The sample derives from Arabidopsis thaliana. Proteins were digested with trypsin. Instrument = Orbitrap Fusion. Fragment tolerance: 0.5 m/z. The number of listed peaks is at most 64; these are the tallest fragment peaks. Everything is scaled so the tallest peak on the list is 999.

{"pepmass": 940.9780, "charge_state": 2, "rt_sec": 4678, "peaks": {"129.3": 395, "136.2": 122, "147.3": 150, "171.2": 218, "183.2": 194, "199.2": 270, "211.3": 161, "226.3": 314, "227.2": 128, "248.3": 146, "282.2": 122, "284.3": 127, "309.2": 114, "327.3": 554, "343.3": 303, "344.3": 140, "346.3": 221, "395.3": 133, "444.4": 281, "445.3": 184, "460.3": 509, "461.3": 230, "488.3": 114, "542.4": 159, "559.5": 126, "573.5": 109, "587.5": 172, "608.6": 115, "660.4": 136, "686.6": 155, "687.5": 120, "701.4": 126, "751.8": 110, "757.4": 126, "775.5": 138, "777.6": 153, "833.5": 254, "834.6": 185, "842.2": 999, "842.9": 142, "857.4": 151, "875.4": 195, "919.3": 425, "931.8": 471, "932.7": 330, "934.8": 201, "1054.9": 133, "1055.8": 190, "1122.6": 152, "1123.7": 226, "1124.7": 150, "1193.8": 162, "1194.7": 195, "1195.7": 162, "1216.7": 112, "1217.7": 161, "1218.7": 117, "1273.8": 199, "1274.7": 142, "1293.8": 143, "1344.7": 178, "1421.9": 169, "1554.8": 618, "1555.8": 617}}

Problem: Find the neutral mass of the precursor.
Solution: Using (m/z − 1.00728) × 2, the mass is 1879.941 Da.

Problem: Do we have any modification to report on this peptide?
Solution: No modifications to list.

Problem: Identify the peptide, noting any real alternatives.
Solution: TPKPIAYFEYEFFTK
ID confidence: firm
Lower-ranked matches: n/a

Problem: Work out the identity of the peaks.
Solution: 842.2 (y13(2+)), 1554.8 (y12), 1555.8 (y12 iso1), 327.3 (b3), 931.8 (prec-H2O(2+)), 129.3 (y1-H2O), 199.2 (b2), 171.2 (a2), 1273.8 (y9), 1344.7 (y10), 542.4 (y4), 147.3 (y1), 248.3 (y2), 1274.7 (y9 iso1), 395.3 (y3), 136.2 (imm. Y), 608.6 (b6), 309.2 (b3-H2O)

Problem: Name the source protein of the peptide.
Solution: EP1-like glycoprotein 3 (At1g78850, Q9ZVA4), residues 211 to 225.

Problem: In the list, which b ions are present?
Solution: b2, b3 and b6.